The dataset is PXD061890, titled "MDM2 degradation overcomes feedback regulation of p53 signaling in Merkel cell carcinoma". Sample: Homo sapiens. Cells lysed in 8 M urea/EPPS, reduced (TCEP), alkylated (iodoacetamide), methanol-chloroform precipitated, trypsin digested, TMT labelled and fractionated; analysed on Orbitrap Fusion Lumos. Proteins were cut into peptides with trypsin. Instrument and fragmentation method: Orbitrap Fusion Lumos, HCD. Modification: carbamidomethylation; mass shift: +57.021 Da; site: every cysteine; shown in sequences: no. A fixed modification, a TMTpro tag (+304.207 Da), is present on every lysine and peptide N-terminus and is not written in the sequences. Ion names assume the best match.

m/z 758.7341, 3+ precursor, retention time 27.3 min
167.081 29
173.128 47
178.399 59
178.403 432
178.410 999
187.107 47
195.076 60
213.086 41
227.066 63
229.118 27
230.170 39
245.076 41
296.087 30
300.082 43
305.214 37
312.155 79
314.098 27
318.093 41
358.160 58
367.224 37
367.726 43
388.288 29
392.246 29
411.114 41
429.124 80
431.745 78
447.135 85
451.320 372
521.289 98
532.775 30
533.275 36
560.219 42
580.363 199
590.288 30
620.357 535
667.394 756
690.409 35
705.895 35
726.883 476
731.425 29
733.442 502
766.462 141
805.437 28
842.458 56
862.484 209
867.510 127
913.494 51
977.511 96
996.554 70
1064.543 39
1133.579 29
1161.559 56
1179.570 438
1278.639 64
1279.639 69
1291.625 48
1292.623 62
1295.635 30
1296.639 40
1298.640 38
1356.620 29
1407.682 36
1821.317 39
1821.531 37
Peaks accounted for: 451.320 -> y(1), 580.363 -> y(2), 667.394 -> y(3), 766.462 -> y(4), 867.510 -> y(5), 996.554 -> y(6), 392.246 -> b(1), 521.289 -> b(2), 620.357 -> b(3), 733.442 -> b(4), 862.484 -> b(5), 977.511 -> b(6), 1064.543 -> b(7), 1179.570 -> b(8), 1278.639 -> b(9), 1407.682 -> b(10), 1161.559 -> b(8)-H2O, 187.107 -> internal VS, 227.066 -> internal ED-H2O, 229.118 -> internal EV, 245.076 -> internal ED, 300.082 -> internal DSD-H2O, 318.093 -> internal DSD, 358.160 -> internal IED, 447.135 -> internal EDSD, 305.214 -> tag ion, 1279.639 -> b(9) isotope
Likeliest peptide: SEVIEDSDVETVSEK [0.99]
Mods: only the fixed ones
Elemental formula: C84[13C]14H162N18[15N]4O38
Calculated monoisotopic mass: 2273.1771 Da
Error: +1.5 ppm
Explained intensity: 56%
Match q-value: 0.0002
Protein match: N-acetyltransferase ESCO2 (ESCO2, Q56NI9)
Location: 238-252
Neutral mass: 2273.180 Da
Order taken from the database: none